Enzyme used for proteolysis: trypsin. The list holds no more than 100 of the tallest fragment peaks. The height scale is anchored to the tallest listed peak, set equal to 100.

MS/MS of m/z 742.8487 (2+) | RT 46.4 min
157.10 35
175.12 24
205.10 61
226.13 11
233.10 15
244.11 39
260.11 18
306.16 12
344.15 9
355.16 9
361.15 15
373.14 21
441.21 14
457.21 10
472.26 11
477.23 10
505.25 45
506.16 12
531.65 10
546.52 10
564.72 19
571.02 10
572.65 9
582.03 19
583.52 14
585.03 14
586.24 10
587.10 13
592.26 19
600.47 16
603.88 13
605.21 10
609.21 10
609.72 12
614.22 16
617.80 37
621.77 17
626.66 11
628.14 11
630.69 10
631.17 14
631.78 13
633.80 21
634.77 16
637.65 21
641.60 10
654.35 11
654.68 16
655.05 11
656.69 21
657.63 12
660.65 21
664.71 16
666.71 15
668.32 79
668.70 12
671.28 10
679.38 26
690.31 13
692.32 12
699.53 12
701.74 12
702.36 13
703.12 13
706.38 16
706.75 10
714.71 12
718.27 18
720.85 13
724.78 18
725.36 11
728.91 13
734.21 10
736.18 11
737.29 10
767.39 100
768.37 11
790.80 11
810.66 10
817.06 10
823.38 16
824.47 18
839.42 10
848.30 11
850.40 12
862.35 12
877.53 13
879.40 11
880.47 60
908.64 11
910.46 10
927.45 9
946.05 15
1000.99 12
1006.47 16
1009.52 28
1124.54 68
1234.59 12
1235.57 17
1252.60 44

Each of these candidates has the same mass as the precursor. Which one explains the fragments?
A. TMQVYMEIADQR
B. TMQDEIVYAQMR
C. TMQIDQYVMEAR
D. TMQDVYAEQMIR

Option: B; peptide: TMQDEIVYAQMR. How many b and y ions match? 6 for A, 12 for B, 7 for C and 9 for D.

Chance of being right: 99%
Assigned peaks:
175.12	y1
205.10	a2
233.10	b2
306.16	y2
361.15	b3
373.14	int QDE
505.25	y4
617.80	y10-H2O++
668.32	y5
692.32	y11++
767.39	y6
880.47	y7
1009.52	y8
1124.54	y9
1234.59	y10-H2O
1235.57	y10-NH3
1252.60	y10